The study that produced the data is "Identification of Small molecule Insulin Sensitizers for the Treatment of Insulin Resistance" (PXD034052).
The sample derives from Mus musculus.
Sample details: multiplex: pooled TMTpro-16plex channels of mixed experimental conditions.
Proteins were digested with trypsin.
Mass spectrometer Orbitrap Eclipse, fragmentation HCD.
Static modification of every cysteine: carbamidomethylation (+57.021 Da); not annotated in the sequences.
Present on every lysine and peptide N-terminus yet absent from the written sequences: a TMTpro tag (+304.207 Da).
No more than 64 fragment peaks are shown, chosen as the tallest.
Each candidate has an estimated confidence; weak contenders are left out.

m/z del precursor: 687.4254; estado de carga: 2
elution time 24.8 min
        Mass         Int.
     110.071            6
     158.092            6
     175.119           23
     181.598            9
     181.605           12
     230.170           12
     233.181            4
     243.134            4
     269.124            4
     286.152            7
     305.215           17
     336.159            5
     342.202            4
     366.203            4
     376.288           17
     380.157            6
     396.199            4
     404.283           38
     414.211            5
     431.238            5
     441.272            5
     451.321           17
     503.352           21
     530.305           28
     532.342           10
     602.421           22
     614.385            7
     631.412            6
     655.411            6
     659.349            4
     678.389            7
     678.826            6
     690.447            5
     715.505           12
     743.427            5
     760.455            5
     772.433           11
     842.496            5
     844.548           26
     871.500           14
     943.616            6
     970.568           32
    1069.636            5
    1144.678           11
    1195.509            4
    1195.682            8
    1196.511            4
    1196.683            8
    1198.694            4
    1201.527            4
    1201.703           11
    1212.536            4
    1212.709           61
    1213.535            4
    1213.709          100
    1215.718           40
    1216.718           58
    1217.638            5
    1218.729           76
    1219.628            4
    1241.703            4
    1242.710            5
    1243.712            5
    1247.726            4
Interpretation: VVVLEVQQR
Conf.: near certain, 99%
Runners-up: none close
Modified residues: only the fixed ones
Molecular formula: C55[13C]7H109N15[15N]2O17
Intensity explained: 34%
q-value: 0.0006
From protein: Ubiquitin carboxyl-terminal hydrolase 19 (Usp19, Q3UJD6)
Protein's organism: Mus musculus
Precursor neutral mass: 1372.836 Da
Residues the ladder does not order: none
Fragment annotation:
158.092	y1-17
175.119	y1
286.152	y2-17
305.215	tag ion
342.202	internal VLE
376.288	a1
404.283	b1
414.211	y3-17
431.238	y3
441.272	internal VVLE
503.352	b2
530.305	y4
602.421	b3
659.349	y5
715.505	b4
772.433	y6
844.548	b5
871.500	y7
943.616	b6
970.568	y8